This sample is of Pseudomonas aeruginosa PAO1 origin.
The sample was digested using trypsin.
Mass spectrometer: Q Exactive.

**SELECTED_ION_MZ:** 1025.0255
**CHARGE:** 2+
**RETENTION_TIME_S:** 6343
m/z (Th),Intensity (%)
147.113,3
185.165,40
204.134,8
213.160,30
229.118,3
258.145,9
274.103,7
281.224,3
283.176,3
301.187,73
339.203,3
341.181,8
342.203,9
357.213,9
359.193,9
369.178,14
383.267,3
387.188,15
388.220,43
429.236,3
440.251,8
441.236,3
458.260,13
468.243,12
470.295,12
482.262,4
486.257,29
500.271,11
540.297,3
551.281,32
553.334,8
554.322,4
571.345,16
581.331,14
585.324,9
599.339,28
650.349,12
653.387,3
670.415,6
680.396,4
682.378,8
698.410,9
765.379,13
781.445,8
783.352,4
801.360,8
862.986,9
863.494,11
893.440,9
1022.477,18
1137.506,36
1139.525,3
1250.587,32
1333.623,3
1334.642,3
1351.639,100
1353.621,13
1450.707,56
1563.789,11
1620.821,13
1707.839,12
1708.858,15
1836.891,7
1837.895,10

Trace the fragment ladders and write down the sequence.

Charge 2+ and m/z 1025.0255 put the neutral mass of the precursor at 2048.036 Da.

y ladder as read from the C-terminus, with water plus a proton (19.018) as the base:
y1 147.113: +128.095 = K
y2 204.134: +57.021 = G
y3 301.187: +97.053 = P
y4 388.220: +87.033 = S
y5 551.281: +163.061 = Y
y6 650.349: +99.068 = V
y7 765.379: +115.030 = D
y8 893.440: +128.061 = Q
y9 1022.477: +129.037 = E
y10 1137.506: +115.029 = D
y11 1250.587: +113.081 = L/I
y12 1351.639: +101.052 = T
y13 1450.707: +99.068 = V
y14 1563.789: +113.082 = L/I
y15 1620.821: +57.032 = G
y16 1707.839: +87.018 = S
y17 1836.891: +129.052 = E
Intact peptide (MH+) less the final y ion: 212.15 = perhaps L/I + V (order unknown)

In the b series, reading runs from the N-terminus and begins at a proton (1.007):
b2 213.160: +212.153 = perhaps L/I + V (order unknown)
b3 342.203: +129.043 = E
b4 429.236: +87.033 = S
b5 486.257: +57.021 = G
b6 599.339: +113.082 = L/I
b7 698.410: +99.071 = V

What the steps support is <212.153>ESGLVTLDEQDVYSPGK; they leave the rest open. Any L could be I.

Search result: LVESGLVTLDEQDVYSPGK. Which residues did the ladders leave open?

LV accounts for the 212.153 gap (calc. 212.152).
The whole peptide comes to 2048.031 Da, against 2048.036 measured.

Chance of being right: 0.99
Explained peaks: 147.113 y1; 185.165 a2; 204.134 y2; 213.160 b2; 229.118 internal-VE; 258.145 internal-SGL; 274.103 internal-ESG; 283.176 y3-H2O; 301.187 y3; 342.203 b3; 357.213 internal-SGLV; 387.188 internal-ESGL; 388.220 y4; 429.236 b4; 458.260 a5; 468.243 b5-H2O; 486.257 b5; 551.281 y5; 571.345 a6; 581.331 b6-H2O; 599.339 b6; 650.349 y6; 670.415 a7; 680.396 b7-H2O; 698.410 b7; 765.379 y7; 781.445 b8-H2O; 893.440 y8; 1022.477 y9; 1137.506 y10; 1250.587 y11; 1333.623 y12-H2O; 1351.639 y12; 1450.707 y13; 1563.789 y14; 1620.821 y15; 1707.839 y16; 1836.891 y17; 1837.895 y17 M+1